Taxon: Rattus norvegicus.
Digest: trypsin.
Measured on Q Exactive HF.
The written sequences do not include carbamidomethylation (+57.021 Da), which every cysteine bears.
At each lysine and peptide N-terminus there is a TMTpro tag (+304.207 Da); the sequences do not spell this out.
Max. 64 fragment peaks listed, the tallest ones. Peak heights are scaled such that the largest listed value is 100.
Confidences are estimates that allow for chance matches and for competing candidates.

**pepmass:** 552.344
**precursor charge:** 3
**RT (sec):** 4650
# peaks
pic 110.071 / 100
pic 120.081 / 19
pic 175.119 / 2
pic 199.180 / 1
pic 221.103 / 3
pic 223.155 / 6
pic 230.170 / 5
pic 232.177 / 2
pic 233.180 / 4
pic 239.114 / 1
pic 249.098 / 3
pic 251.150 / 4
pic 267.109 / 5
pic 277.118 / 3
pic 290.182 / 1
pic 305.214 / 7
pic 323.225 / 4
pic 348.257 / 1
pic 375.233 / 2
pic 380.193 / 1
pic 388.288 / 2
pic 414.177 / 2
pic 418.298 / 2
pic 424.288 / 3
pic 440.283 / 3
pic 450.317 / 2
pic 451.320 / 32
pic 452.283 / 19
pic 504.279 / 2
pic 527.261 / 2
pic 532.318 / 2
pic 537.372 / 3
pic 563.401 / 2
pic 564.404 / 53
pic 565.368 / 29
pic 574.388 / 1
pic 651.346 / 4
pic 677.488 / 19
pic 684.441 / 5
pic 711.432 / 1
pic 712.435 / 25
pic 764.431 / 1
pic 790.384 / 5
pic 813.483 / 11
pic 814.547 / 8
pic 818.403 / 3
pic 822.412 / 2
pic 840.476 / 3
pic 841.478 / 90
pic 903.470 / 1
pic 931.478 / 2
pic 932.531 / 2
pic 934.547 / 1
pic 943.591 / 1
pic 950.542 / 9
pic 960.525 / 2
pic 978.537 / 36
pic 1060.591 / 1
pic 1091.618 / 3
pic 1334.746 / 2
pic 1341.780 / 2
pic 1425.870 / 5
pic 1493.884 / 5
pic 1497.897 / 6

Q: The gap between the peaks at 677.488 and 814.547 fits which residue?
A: Gap of 137.059 observed, consistent with residue mass 137.059 for histidine (H).

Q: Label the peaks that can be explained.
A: 110.07 is immonium H, 841.48 is b4, 564.40 is y2, 978.54 is b5, 451.32 is y1, 565.37 is b2, 712.44 is b3, 120.08 is immonium F, 677.49 is y3, 452.28 is b1, 813.48 is a4, 950.54 is a5, 814.55 is y4, 305.21 is tag ion, 223.16 is HI-CO internal, 684.44 is a3, 267.11 is EH internal, 251.15 is HI internal, 424.29 is a1, 1091.62 is b6, 537.37 is a2, 277.12 is FE internal, 249.10 is EH-H2O internal, 414.18 is FEH internal, 960.53 is b5-H2O, 527.26 is IFEH internal, 943.59 is y5, 380.19 is EHI internal, 239.11 is EH-CO internal

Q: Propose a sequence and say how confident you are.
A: FIFEHIIK
Reliability: 99%

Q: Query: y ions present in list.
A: y1, y2, y3, y4 and y5.

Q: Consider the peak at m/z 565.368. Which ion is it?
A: The signal at m/z 565.368 corresponds to b2, namely the first 2 residues (FI), charge 1+.

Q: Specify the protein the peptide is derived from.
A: Syntenin-1 (Sdcbp, Q9JI92), residues 275 to 282.